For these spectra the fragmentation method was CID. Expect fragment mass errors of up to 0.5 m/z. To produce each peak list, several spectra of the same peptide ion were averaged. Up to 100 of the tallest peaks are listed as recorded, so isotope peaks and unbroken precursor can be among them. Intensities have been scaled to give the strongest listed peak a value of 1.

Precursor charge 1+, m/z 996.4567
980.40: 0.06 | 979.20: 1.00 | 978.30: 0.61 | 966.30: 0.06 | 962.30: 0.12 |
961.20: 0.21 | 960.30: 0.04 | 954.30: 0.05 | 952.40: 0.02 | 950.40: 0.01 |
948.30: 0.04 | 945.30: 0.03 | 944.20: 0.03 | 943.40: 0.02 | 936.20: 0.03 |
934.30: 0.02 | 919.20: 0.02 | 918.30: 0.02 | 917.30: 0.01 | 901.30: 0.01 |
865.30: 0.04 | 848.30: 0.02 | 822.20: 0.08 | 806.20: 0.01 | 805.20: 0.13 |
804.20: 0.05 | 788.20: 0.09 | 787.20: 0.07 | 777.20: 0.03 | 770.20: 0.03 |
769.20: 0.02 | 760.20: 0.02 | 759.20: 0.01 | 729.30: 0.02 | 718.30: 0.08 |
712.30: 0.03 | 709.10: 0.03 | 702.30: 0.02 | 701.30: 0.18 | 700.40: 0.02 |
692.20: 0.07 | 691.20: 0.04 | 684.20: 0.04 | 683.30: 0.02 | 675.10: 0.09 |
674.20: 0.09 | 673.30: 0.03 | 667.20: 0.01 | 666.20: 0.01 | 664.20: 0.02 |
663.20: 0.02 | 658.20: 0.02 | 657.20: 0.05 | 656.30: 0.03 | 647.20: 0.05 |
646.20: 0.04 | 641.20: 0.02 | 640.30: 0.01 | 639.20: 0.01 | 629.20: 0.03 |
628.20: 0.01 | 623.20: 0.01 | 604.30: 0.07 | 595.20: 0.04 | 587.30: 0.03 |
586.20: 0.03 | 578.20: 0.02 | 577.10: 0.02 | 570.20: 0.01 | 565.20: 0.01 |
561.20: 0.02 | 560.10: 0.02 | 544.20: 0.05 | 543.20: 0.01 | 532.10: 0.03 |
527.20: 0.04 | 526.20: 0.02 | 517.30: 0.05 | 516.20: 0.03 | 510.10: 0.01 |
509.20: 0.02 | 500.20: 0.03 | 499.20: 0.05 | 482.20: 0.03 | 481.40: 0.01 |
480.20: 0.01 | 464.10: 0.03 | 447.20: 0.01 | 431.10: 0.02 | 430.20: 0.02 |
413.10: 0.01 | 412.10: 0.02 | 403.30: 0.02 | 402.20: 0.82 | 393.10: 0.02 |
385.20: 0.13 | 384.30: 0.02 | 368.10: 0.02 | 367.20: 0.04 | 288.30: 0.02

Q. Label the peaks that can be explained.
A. 402.20 y(3), 978.30 p-H2O, 701.30 y(6)-NH3, 385.20 y(3)-NH3, 822.20 b(7), 403.30 y(3) isotope, 702.30 y(6)-NH3 isotope

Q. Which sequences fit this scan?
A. {"MFNSDNLR": "99%"}

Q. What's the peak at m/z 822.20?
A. m/z 822.20 is due to b(7), that is, the first 7 residues (MFNSDNL), charge 1+.